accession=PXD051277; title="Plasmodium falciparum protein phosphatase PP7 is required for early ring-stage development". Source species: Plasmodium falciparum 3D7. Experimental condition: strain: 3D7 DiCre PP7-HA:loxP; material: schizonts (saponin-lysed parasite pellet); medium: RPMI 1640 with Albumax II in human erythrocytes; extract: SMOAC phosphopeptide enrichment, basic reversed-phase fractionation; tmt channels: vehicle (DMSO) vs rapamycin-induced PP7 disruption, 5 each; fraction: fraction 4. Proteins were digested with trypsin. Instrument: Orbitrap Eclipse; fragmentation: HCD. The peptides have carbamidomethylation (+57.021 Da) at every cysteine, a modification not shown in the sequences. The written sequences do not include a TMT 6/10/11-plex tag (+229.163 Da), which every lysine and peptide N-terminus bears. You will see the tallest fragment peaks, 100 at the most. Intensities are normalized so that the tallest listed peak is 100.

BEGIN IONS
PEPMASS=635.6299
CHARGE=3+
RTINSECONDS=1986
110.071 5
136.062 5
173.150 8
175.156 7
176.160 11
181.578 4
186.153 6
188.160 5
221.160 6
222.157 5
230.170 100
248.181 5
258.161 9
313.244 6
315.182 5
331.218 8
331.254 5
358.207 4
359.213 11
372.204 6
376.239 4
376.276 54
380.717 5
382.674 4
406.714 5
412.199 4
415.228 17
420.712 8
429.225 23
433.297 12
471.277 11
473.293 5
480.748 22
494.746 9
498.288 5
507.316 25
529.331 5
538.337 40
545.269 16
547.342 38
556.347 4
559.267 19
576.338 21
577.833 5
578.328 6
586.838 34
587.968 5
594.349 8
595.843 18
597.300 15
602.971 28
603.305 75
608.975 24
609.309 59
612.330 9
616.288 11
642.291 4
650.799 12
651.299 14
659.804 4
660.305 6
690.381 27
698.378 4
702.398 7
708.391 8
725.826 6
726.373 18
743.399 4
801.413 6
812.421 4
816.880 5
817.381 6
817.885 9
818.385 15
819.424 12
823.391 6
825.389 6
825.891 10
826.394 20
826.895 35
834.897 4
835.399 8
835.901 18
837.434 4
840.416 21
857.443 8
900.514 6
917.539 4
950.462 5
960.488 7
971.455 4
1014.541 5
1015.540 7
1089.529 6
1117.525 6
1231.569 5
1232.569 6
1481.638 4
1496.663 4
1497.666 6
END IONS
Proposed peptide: ERNNNMENS[Phospho]MK [99%]
PTMs: phosphorylation on S9 | Elemental formula: C67[13C]8H128N21[15N]2O28PS2 | Theoretical neutral mass: 1903.8687 Da | Mass error: -0.4 ppm | Matched intensity: 39% | Cleavages seen: 10 of 10 | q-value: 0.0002 | Neutral mass: 1903.868 Da | Residues whose order the peaks leave open: none
Interpreted peaks:
| m/z | ion |
|---|---|
| 230.170 | intact tag |
| 258.161 | b2^2+ |
| 315.182 | b3^2+ |
| 331.218 | a1 |
| 359.213 | b1 |
| 372.204 | b4^2+ |
| 376.276 | y1 |
| 420.712 | b5-17^2+ |
| 429.225 | b5^2+ |
| 494.746 | b6^2+ |
| 498.288 | b2-17 |
| 507.316 | y2 |
| 559.267 | b7^2+ |
| 576.338 | y3-98 |
| 602.971 | prec-98^3+ |
| 612.330 | b3-17 |
| 616.288 | b8^2+ |
| 650.799 | b9-98^2+ |
| 651.299 | b9-98^2+ isotope |
| 690.381 | y4-98 |
| 726.373 | b4-17 |
| 743.399 | b4 |
| 819.424 | y5-98 |
| 840.416 | b5-17 |
| 857.443 | b5 |
| 950.462 | y6-98 |
| 971.455 | b6-17 |
| 1089.529 | a7 |
| 1117.525 | b7 |
| 1231.569 | b8 |
| 1232.569 | b8 isotope |